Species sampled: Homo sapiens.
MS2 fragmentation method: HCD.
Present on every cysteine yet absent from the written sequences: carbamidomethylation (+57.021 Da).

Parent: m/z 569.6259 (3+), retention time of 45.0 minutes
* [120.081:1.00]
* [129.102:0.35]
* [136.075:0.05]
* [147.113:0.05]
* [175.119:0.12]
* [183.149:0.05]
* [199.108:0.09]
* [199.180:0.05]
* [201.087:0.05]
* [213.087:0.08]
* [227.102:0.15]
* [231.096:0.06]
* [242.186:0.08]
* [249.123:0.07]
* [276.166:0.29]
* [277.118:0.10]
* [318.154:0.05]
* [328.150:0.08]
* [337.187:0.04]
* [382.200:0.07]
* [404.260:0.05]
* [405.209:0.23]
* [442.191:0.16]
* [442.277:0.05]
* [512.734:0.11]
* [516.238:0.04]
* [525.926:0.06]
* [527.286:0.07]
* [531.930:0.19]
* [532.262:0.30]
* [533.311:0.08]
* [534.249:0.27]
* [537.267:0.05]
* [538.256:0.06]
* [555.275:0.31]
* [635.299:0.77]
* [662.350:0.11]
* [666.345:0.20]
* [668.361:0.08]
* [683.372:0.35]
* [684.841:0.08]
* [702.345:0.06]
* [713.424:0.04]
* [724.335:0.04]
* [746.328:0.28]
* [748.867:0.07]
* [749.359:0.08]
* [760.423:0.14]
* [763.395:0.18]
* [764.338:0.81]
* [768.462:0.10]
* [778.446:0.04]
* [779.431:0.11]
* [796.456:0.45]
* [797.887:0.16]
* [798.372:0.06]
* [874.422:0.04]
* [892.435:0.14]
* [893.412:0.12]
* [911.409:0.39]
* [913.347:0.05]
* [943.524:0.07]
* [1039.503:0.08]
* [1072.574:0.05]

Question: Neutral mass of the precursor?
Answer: 1705.856 Da, found by subtracting 1.00728 from the m/z and multiplying the difference by 3.

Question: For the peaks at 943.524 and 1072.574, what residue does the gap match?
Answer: The gap equals 129.050 and corresponds to glutamate (E), which has a residue mass of 129.043.

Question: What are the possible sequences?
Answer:
- KLPETNLFETEETR | 0.99

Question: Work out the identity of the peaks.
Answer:
  120.081 Imm-F
  175.119 y1
  199.108 int(PE-CO)
  213.087 int(ET-H2O)
  227.102 int(PE)
  231.096 int(ET)
  242.186 b2
  249.123 int(FE-CO)
  276.166 y2
  277.118 int(FE)
  318.154 y5++
  328.150 int(PET)
  405.209 y3
  442.191 int(PETN)
  516.238 y4-H2O
  534.249 y4
  555.275 int(PETNL)
  635.299 y5
  666.345 b6-NH3
  683.372 b6
  702.345 int(PETNLF)
  724.335 y12-H2O++
  746.328 y6-H2O
  764.338 y6
  768.462 a7
  778.446 b7-H2O
  779.431 b7-NH3
  796.456 b7
  911.409 y7
  943.524 b8
  1072.574 b9

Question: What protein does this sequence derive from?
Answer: Lysine--tRNA ligase (KARS1, Q15046), residues 407 to 420.

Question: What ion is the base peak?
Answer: Peak at m/z 120.081, assigned Imm-F: the immonium ion of phenylalanine.

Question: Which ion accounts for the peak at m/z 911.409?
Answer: The peak at m/z 911.409 comes from y7, that is, the last 7 residues (FETEETR), charge 1+.

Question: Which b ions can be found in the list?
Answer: b2, b6, b7, b8 and b9.